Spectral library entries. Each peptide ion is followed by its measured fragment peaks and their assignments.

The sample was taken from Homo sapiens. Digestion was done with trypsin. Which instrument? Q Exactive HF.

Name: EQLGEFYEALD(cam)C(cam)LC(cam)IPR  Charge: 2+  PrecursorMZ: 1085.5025
159.077 30 internal GE-28
159.092 52
168.066 33
175.120 39 y1
179.049 20
183.150 13
185.129 19 internal AL
186.077 19
187.072 18 internal GE
204.087 56
212.103 13
226.118 20
240.098 41 b2-18
250.086 14
258.110 43 b2
268.166 31
272.173 87 y2
284.125 29
284.196 17
296.162 21
300.156 32 internal LGE
325.189 23
334.143 19
340.162 16
353.182 38 b3-18
366.140 19
385.256 21 y3
396.223 13
410.204 27 b4-18
447.225 14 internal LGEF
455.220 15
539.242 22 b5-18
545.292 22 y4
561.223 16
582.295 15
618.237 16
686.318 18 b6-18
712.438 27
818.400 23 y6
861.440 14
945.486 14
990.449 69 y7
1023.554 13
1067.512 14
1103.530 62 y8
1130.508 18
1131.527 16
1163.594 24
1164.569 15
1174.568 100 y9
1279.726 81
1287.607 14
1303.611 82 y10
1336.746 23
1460.705 15
1466.677 72 y11
1468.671 20
1493.717 15
1613.742 50 y12
1719.817 19
1742.774 15 y13
1799.835 42
1800.793 40
1912.893 20 y15
Posterior probability: 90%

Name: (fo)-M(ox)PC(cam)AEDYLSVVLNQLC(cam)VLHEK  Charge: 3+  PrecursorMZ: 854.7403
176.038 26 b1
185.129 12
185.166 15 internal VL-28
199.144 40 internal VV
213.160 14 internal VL
227.139 36
228.137 12
230.096 23 internal PC(cam)-28
238.119 13
243.109 17 internal NQ
245.097 20 a2
256.130 12
258.092 34 internal PC(cam)
258.146 22 y2-18
273.091 20 b2
276.156 27 y2
279.097 12 internal DY
284.124 12
284.198 15
290.118 58
326.208 19
329.127 22 internal PC(cam)A
342.111 48
356.191 12 internal LNQ
405.124 33 a3
408.144 13
413.151 28
413.215 63 y3
433.118 36 b3
437.191 22
439.295 12
458.172 22 internal PC(cam)AE
461.201 12
504.161 12 b4
526.296 52 y4
560.271 24
573.196 35 internal PC(cam)AED
625.365 26 y5
677.358 15
736.265 14 internal PC(cam)AEDY
748.229 13 b6
785.393 57 y6
849.345 23
898.479 48 y7
904.344 11
918.365 33
936.375 18
1009.502 13 y8-17
1017.435 15
1026.535 30 y8
1029.390 14
1092.417 13
1093.399 11 b9-18
1107.532 11
1134.535 12
1140.579 100 y9
1214.606 12
1236.640 18 y10-17
1253.664 84 y10
1352.734 77 y11
1432.647 12
1451.826 16 y12
1538.840 34 y13
1651.920 12 y14
Posterior probability: 90%